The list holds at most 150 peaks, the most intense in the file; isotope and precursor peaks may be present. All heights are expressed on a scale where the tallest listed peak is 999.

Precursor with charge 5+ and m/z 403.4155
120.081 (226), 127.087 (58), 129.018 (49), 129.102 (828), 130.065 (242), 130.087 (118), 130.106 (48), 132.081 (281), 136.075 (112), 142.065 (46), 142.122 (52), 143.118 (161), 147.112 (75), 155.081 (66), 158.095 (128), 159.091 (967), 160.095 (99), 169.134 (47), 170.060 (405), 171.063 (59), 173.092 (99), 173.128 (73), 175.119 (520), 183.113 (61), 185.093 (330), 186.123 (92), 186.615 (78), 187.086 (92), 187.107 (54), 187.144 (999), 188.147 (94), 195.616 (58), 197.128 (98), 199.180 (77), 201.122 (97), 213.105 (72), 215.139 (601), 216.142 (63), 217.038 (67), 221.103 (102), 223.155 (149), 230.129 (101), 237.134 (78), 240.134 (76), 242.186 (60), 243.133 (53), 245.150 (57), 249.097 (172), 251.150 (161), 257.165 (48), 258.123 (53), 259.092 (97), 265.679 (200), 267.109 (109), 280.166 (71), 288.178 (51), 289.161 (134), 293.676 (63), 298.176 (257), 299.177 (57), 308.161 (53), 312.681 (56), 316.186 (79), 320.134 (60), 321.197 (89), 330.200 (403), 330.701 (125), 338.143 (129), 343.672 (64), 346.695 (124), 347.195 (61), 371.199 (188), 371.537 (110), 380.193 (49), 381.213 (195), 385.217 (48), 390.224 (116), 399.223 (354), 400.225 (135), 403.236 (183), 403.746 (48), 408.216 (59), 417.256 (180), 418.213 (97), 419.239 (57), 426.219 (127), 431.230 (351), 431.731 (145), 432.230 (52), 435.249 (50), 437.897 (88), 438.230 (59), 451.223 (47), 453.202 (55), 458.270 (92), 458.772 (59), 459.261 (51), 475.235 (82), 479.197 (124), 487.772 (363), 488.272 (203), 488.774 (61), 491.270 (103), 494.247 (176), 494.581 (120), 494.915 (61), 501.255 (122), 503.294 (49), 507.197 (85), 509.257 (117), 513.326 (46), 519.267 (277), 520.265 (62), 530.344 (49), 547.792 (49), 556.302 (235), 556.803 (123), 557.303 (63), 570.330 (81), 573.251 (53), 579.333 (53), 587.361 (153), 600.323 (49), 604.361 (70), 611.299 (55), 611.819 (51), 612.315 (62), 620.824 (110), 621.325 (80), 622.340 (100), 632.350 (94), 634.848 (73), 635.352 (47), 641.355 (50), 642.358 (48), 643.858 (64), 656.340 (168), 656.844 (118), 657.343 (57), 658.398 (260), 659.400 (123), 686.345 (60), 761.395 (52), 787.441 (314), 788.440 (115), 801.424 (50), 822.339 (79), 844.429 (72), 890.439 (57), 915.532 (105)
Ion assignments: 159.091 (W immonium), 160.095 (W immonium 13C), 175.119 (y1), 187.144 (a2), 188.147 (a2 13C), 197.128 (b2-H2O), 215.139 (b2), 216.142 (b2 13C), 257.165 (y4-NH3^2+), 265.679 (y4^2+), 298.176 (b3-H2O), 299.177 (b3-H2O 13C), 316.186 (b3), 320.134 (internal-AEH-H2O), 321.197 (y5-H2O^2+), 330.200 (y5^2+), 330.701 (y5^2+ 13C), 338.143 (internal-AEH), 371.199 (y9^3+), 371.537 (y9^3+ 13C), 380.193 (internal-EHL), 399.223 (b4-H2O), 400.225 (b4-H2O 13C), 431.230 (y7^2+), 431.731 (y7^2+ 13C), 432.230 (y7^2+ 13C2), 437.897 (y11^3+), 438.230 (y11^3+ 13C), 487.772 (y8^2+), 488.272 (y8^2+ 13C), 488.774 (y8^2+ 13C2), 513.326 (y4-NH3), 547.792 (y9-NH3^2+), 556.302 (y9^2+), 556.803 (y9^2+ 13C), 557.303 (y9^2+ 13C2), 611.819 (y10-H2O^2+), 612.315 (y10-NH3^2+), 620.824 (y10^2+), 621.325 (y10^2+ 13C), 656.340 (y11^2+), 656.844 (y11^2+ 13C), 657.343 (y11^2+ 13C2), 844.429 (y7-NH3)
Best match: TLTTVWAEHLSDEAKRR
Estimated probability: 99%
Modifications: none
Elemental formula: C87H141N27O28
Calculated monoisotopic mass: 2012.0439 Da
Precursor error: -1.4 ppm
Explained intensity: 42%
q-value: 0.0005
Neutral mass: 2012.041 Da
Order not fixed by the main ion series: T1-L2, T4-W6, S11-D12, A14-R16

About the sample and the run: The proteins were cleaved with trypsin. How were the spectra acquired? On Q Exactive, using HCD.